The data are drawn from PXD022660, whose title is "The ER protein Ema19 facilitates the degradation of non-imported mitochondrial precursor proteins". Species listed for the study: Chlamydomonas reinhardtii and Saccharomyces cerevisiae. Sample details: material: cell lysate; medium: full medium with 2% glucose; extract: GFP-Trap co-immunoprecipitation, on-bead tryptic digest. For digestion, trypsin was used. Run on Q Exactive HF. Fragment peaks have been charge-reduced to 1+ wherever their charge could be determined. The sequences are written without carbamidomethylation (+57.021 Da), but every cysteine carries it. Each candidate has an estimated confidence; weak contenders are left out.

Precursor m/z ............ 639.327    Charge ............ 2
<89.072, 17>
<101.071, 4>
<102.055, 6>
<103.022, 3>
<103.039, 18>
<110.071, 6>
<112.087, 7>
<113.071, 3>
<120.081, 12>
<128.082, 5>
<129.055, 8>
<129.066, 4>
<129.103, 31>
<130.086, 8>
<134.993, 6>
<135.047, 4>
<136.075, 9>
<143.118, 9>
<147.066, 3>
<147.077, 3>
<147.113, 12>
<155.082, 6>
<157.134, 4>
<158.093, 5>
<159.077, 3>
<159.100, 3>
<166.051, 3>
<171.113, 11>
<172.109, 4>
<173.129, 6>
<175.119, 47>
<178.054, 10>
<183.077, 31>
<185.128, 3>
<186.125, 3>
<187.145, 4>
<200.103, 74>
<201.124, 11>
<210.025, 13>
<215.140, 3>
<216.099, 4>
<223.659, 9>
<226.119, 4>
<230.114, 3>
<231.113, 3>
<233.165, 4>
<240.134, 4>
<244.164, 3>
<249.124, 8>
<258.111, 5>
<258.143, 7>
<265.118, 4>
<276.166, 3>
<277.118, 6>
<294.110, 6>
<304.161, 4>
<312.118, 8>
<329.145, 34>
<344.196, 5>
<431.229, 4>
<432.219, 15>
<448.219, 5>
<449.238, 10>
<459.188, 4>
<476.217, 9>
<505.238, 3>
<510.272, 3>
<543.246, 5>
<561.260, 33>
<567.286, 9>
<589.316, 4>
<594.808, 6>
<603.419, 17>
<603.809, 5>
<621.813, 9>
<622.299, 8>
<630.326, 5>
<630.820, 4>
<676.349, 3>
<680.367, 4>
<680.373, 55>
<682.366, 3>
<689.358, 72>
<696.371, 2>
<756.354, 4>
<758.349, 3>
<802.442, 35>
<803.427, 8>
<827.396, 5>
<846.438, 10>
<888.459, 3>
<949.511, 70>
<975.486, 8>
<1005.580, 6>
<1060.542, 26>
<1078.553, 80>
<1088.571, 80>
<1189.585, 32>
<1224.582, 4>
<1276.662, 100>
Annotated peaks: {"1078.553": "y8", "200.103": "b2", "689.358": "y5", "949.511": "y7", "175.119": "y1", "802.442": "y6", "329.145": "b3", "561.260": "y4", "1189.585": "y9-NH3", "183.077": "b2-NH3", "1060.542": "y8-H2O", "432.219": "y3", "120.081": "imm(F)", "846.438": "b7", "476.217": "b4", "312.118": "b3-NH3", "249.124": "EF-CO internal", "258.143": "KE internal", "112.087": "imm(R-NH3)", "277.118": "EF internal", "594.808": "y9-H2O++", "102.055": "imm(E)", "603.809": "y9++", "630.326": "precursor-H2O++", "158.093": "y1-NH3", "258.111": "QE internal", "448.219": "a4", "630.820": "precursor-NH3++", "172.109": "a2", "459.188": "b4-NH3", "101.071": "imm(Q)", "240.134": "KE-H2O internal", "304.161": "y2", "230.114": "QE-CO internal"}
Putative peptide: AQEFIKEQER
P(correct): 0.99
Runners-up: none found
PTMs: none; Formula: C55H88N16O19; Intensity explained: 52%; Cleavages seen: 9 of 9; Protein: Ribosomal RNA-processing protein 17 (RRP17, Q04031); Taxon: Saccharomyces cerevisiae; Stretches of unproven order: none